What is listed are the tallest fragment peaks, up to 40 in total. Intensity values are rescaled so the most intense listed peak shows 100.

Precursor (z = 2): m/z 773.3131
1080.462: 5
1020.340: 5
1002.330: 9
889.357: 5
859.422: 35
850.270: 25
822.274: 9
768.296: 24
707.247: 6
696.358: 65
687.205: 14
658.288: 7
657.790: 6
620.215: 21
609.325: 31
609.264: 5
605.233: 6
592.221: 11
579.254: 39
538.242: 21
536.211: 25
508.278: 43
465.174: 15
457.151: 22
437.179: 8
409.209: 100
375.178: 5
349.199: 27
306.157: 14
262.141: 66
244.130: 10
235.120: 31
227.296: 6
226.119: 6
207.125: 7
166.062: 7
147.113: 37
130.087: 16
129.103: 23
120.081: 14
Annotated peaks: {"147.113": "y1 +K", "262.141": "y2 +D", "409.209": "y3 +F", "508.278": "y4 +V", "609.325": "y5 +T", "696.358": "y6 +S", "859.422": "y7 +Y", "658.288": "y11 2+", "465.174": "b4", "536.211": "b5 +A", "687.205": "b6 +C(triox)", "850.270": "b7 +Y", "129.103": "y1-H2O", "130.087": "y1-NH3", "244.130": "y2-H2O", "1020.340": "b9-H2O", "437.179": "a4", "822.274": "a7", "207.125": "int(PH-CO)", "235.120": "int(PH)", "306.157": "int(PHA)", "457.151": "int(PHAC(triox))", "620.215": "int(PHAC(triox)Y)", "707.247": "int(PHAC(triox)YS)", "120.081": "immonium F"}
Potential peptides: {"DDPHAC(triox)YSTVFDK": "probable, 90%"}
Chemical formula: C65H92N16O26S; Monoisotopic mass: 1544.6089 Da; From protein: Albumin (ALB, P02769); Protein positions: 387-399; Organism: Bos taurus; Neutral mass: 1544.612 Da; Residues whose order the peaks leave open: P3-H4

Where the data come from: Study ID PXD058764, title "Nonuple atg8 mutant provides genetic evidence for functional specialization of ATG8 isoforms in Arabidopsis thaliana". Sample from Arabidopsis thaliana. Sample conditions: strain: Col-0; material: seedlings, 7-day-old; extract: streptavidin pull-down of biotinylated proteins, on-bead trypsin digest. The digest was prepared with trypsin. Peptides were fragmented with HCD and the spectra were recorded on Orbitrap Exploris 480.